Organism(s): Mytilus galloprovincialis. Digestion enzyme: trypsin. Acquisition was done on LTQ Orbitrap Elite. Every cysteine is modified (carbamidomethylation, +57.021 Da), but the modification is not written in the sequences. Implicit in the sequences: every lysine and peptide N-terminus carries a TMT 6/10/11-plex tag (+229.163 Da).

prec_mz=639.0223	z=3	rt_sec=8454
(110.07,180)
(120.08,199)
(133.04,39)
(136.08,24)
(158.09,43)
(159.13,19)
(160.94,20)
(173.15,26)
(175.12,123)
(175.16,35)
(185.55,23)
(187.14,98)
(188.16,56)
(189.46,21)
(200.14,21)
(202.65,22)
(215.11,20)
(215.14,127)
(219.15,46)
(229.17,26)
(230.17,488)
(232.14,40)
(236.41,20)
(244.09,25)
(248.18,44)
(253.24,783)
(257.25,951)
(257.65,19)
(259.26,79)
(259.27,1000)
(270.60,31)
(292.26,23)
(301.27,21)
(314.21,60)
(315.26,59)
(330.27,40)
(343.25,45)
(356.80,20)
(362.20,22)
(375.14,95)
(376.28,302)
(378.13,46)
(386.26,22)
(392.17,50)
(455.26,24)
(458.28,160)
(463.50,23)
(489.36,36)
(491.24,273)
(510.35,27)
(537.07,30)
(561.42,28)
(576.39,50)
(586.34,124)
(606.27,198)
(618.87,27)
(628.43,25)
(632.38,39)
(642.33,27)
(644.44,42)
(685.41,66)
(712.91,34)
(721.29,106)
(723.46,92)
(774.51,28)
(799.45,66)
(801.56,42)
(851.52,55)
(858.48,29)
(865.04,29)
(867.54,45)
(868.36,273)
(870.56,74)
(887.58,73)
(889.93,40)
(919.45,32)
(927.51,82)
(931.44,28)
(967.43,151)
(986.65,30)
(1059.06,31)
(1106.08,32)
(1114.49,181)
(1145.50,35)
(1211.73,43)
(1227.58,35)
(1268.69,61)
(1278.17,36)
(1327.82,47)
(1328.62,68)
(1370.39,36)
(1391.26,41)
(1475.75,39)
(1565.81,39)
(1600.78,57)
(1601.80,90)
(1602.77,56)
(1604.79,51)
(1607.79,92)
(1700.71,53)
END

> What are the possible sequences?
- KTLFVFDDVCGR	near certain, 99%

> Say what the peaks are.
230.17 [intact tag]; 491.24 [y(4)+]; 868.36 [y(7)+]; 120.08 [imm F]; 606.27 [y(5)+]; 1114.49 [y(9)+]; 967.43 [y(8)+]; 175.12 [y(1)+]; 721.29 [y(6)+]; 375.14 [y(3)-NH3+]; 1328.62 [y(11)+]; 392.17 [y(3)+]; 378.13 [internal FDD]; 158.09 [y(1)-NH3+]; 801.56 [b(3)+]; 232.14 [y(2)+]; 133.04 [imm C(cam)]; 1227.58 [y(10)+]; 712.91 [b(8)++]; 362.20 [internal TLF]; 215.11 [y(2)-NH3+]
Probable second peptide in the scan: IDQVNQVLELKR/3 at m/z 638.39, with 458.28 [b(2)+]; 586.34 [b(3)+]; 685.41 [b(4)+]; 774.51 [y(4)+]; 799.45 [b(5)+]; 887.58 [y(5)+]; 927.51 [b(6)+]; 986.65 [y(6)+]; 1327.82 [y(9)+]